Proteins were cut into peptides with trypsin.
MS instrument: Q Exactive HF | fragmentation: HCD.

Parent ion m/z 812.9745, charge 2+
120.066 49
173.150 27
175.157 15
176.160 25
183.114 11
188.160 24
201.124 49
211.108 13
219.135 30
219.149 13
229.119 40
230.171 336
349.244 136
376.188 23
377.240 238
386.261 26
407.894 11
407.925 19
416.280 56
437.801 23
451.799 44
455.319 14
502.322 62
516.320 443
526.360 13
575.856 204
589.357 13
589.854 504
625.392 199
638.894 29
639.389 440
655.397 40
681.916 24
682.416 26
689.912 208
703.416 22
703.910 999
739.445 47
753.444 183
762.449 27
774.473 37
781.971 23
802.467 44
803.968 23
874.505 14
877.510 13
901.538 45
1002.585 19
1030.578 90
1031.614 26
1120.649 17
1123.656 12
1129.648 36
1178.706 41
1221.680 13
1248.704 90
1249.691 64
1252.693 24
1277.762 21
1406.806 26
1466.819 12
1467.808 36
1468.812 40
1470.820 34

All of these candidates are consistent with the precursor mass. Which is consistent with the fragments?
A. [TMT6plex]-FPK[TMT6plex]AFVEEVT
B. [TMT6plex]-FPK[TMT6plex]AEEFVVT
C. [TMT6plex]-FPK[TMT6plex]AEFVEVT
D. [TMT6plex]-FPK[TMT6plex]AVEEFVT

[TMT6plex]-FPK[TMT6plex]AEFVEVT (C). Count of matched b and y ions: 9 for A, 9 for B, 12 for C and 7 for D.

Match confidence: confident
Peak labels:
- 120.066: y1
- 201.124: y2-H2O
- 211.108: internal VE-H2O
- 219.135: y2
- 229.119: internal VE
- 230.171: intact tag
- 349.244: a1
- 376.188: internal EFV
- 377.240: b1
- 455.319: internal PK[TMT6plex]
- 516.320: b5^2+
- 526.360: internal PK[TMT6plex]A
- 589.854: b6^2+
- 639.389: b7^2+
- 655.397: internal PK[TMT6plex]AE
- 703.910: b8^2+
- 753.444: b9^2+
- 802.467: internal PK[TMT6plex]AEF
- 803.968: prec-H2O^2+
- 901.538: internal PK[TMT6plex]AEFV
- 1178.706: b6
- 1248.704: y9
- 1277.762: b7
- 1406.806: b8